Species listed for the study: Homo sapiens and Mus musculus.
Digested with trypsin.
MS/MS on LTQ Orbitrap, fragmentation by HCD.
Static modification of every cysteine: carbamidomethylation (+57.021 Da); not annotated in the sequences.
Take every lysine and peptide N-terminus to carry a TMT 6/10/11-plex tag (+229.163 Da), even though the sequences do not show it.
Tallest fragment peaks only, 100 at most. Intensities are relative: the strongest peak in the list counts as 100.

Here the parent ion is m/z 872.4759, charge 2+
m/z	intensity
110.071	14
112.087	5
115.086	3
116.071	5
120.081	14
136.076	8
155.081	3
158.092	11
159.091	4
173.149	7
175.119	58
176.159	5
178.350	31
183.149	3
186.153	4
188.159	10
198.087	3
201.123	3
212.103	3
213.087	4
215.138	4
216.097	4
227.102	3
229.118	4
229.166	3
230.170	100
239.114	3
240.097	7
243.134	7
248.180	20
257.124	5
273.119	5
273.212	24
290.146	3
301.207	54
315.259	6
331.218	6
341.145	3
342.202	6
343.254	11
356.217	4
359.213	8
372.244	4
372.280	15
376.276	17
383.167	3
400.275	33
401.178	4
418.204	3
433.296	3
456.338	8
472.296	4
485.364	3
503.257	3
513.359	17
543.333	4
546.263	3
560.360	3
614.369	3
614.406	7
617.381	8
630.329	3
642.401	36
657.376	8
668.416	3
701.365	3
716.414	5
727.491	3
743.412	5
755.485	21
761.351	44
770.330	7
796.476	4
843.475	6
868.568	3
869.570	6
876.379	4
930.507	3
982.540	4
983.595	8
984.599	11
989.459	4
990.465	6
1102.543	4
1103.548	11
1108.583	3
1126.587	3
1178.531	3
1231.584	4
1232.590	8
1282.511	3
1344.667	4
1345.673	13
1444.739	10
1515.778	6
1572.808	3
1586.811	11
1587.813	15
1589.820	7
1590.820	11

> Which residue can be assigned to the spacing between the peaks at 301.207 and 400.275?
Gap: 99.068 | Match: valine (V) | Residue mass: 99.068

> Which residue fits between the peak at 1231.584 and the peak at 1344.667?
The spacing comes out at 113.083. That corresponds to leucine or isoleucine (L/I), residue mass 113.084.

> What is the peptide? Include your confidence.
1. AVLELIDSQQQDR	99%

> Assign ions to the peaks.
ion	m/z
imm R-NH3	112.087
y1-NH3	158.092
y1	175.119
tag ion	230.170
y2-NH3	273.119
a1	273.212
y2	290.146
b1	301.207
internal VLE	342.202
internal LEL	356.217
a2	372.280
b2	400.275
y3-NH3	401.178
y3	418.204
a3	485.364
b3	513.359
y4	546.263
a4	614.406
b4	642.401
a5	727.491
b5	755.485
y6	761.351
b6	868.568
y7	876.379
b7	983.595
y8	989.459
y9	1102.543
y10	1231.584
y11	1344.667

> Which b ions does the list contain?
b1, b2, b3, b4, b5, b6 and b7.

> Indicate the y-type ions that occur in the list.
y1, y2, y3, y4, y6, y7, y8, y9, y10 and y11.

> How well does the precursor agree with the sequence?
The error is +0.4 ppm, given a calculated m/z of 872.4756.

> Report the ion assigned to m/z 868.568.
The peak at m/z 868.568 is assigned to b6, which represents the first 6 residues (AVLELI), charge 1+.